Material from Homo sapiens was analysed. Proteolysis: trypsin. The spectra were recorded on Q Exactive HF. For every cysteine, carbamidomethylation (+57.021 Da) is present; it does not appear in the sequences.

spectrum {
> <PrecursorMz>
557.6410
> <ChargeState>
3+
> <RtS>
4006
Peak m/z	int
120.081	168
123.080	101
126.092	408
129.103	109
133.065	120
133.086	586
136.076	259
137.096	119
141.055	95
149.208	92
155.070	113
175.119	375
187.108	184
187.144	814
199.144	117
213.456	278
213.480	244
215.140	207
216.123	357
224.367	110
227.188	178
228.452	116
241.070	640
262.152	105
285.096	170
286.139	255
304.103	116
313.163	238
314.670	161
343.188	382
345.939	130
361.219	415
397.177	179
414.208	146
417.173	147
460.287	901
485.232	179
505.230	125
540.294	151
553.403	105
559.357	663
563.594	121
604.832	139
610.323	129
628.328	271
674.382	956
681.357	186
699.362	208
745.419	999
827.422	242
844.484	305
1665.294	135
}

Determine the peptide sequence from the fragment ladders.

Precursor m/z 557.6410, charge 3+, neutral mass 1669.901 Da.

Starting from water plus a proton (19.018), the y series reads from the C-terminus:
y1 175.119: +156.101 = R
y2 262.152: +87.033 = S
y3 361.219: +99.067 = V
y4 460.287: +99.068 = V
y5 559.357: +99.070 = V
y6 674.382: +115.025 = D
y7 745.419: +71.037 = A
y8 844.484: +99.065 = V
End of the y ladder to MH+: 826.42 = a gap (residues unknown)

The b ions, taken from the N-terminus, build up from a proton (1.007):
b2 215.140: +214.133 = a mass that would fit L/I + T
b? 628.328: +413.188 = a gap (residues unknown)
b? 699.362: +71.034 = A
b? 827.422: +128.060 = Q

From these steps alone: [214.133][413.188]AQVADVVVSR.

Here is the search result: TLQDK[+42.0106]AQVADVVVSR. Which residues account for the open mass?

TL accounts for the 214.133 gap (calc. 214.132).
QDK[+42.0106] accounts for the 413.188 gap (calc. 413.191).
Peptide mass: 1669.900 Da (calculated).

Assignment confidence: very strong
Peak annotations: 175.119 -> y1, 262.152 -> y2, 361.219 -> y3, 460.287 -> y4, 559.357 -> y5, 674.382 -> y6, 745.419 -> y7, 844.484 -> y8, 215.140 -> b2, 628.328 -> b5, 314.670 -> b5 2+, 699.362 -> b6, 827.422 -> b7, 610.323 -> b5-H2O, 681.357 -> b6-H2O, 187.144 -> a2, 187.108 -> internal VS, 199.144 -> internal VV, 286.139 -> internal DK[+42.0106], 485.232 -> internal QDK[+42.0106]A, 126.092 -> K(ac)-NH3 immonium